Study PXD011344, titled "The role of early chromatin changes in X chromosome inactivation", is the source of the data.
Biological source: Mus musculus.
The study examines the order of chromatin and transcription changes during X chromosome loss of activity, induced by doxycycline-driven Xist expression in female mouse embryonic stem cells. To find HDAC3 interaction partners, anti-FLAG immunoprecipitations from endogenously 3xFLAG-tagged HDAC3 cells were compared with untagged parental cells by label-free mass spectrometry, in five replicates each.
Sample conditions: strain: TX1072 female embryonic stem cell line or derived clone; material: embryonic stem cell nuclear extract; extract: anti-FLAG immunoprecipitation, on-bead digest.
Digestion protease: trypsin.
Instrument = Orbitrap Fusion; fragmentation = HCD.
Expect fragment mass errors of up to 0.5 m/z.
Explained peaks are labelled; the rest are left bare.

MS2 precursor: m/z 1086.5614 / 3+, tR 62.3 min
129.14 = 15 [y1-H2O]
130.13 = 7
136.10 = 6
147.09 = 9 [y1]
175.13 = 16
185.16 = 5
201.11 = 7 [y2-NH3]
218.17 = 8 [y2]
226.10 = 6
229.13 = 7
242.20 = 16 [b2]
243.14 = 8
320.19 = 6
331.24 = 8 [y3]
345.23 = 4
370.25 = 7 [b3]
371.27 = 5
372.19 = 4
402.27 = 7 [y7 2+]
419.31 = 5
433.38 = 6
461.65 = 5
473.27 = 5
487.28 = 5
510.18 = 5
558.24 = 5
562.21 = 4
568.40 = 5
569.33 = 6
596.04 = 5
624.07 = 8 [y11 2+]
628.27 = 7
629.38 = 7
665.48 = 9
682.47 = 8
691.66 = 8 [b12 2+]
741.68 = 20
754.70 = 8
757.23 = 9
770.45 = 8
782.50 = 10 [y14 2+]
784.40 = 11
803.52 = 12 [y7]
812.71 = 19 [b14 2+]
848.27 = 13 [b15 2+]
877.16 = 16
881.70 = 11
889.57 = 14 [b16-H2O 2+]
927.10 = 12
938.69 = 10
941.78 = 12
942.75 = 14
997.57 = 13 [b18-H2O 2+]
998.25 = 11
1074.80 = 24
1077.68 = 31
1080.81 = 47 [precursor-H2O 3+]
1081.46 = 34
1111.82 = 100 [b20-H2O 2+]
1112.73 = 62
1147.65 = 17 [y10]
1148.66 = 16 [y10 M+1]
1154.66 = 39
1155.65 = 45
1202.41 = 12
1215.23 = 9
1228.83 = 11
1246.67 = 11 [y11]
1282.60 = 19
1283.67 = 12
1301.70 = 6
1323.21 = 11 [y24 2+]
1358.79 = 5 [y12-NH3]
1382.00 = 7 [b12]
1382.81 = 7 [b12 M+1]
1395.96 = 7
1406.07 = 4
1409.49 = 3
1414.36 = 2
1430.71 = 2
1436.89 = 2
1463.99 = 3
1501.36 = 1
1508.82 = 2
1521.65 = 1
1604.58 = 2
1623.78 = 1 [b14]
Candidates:
1. LQQENSILRDALNQATSQ(+0.98)VESKQNTELAK: favoured, 70%
2. LQQENSILRDALNQ(+0.98)ATSQVESKQNTELAK: outside chance, 5%
3. LQQENSILRDALNQATSQVESKQNTELAK at M+1: outside chance, 5%
4. LQQENSILRDALN(+0.98)QATSQVESKQNTELAK: outside chance, 5%
Source protein: Ribosome-binding protein 1 (Rrbp1, Q99PL5) | Residues: 1001-1029 | Protein's organism: Mus musculus